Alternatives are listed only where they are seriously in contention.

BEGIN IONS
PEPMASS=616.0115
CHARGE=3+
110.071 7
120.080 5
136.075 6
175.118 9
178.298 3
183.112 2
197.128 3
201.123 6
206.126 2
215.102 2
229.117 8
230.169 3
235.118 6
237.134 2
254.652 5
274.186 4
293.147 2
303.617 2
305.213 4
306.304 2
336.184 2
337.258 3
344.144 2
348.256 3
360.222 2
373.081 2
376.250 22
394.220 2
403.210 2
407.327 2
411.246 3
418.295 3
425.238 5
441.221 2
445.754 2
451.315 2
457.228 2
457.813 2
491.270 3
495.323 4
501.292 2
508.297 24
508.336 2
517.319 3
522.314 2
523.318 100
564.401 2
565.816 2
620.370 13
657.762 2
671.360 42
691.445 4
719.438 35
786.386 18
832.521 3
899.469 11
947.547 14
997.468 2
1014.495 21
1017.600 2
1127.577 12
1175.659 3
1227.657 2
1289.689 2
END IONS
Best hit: (+304.21)-AFPVLDIDYPHVR 99%
Chemical formula: C81[13C]7H133N19[15N]2O22; Error: +0.9 ppm; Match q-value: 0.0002; Protein: Sodium/hydrogen exchanger 1 (Slc9a1, Q61165); Neutral mass: 1845.013 Da; Residues the ladder does not order: none
Ions assigned: {"523.318": "b(2)+", "671.360": "y(5)+", "719.438": "b(4)+", "508.297": "y(4)+", "376.250": "b(1)+", "1014.495": "y(8)+", "786.386": "y(6)+", "947.547": "b(6)+", "620.370": "b(3)+", "1127.577": "y(9)+", "899.469": "y(7)+", "175.118": "y(1)+", "229.117": "internal LD", "110.071": "imm. H", "136.075": "imm. Y", "201.123": "internal LD-CO", "235.118": "internal PH", "120.080": "imm. F", "254.652": "y(4)++", "425.238": "internal PVLD", "495.323": "a(2)+", "305.213": "whole tag", "691.445": "a(4)+", "274.186": "y(2)+", "491.270": "y(4)-NH3+", "197.128": "internal PV", "411.246": "y(3)+", "348.256": "a(1)+", "832.521": "b(5)+", "1175.659": "b(8)+", "344.144": "internal DID", "457.228": "internal LDID", "997.468": "y(8)-NH3+", "394.220": "y(3)-NH3+", "206.126": "y(3)++", "237.134": "internal HV", "336.184": "y(5)++"}

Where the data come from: Organism: Mus musculus. Sample conditions: strain: C57BL/6J; genotype: wild type; mixed in run: ages 6, 15, 24 and 30 months. The digestion used trypsin. Instrument: Orbitrap Fusion Lumos.